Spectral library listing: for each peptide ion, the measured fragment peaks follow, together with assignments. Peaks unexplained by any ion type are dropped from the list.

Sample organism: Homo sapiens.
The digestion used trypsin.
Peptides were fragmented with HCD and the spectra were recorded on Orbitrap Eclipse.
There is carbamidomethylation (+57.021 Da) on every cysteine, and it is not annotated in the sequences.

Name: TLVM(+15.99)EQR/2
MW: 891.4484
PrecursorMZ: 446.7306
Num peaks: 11
175.119 21 y1
187.143 100 a2
215.139 27 b2
303.177 6 y2
307.667 9 y5-CH4SO++
339.665 9 y5++
432.218 13 y3
515.253 23 y4-CH4SO
579.251 32 y4
614.323 67 y5-CH4SO
678.321 66 y5
Confidence in the match: 99%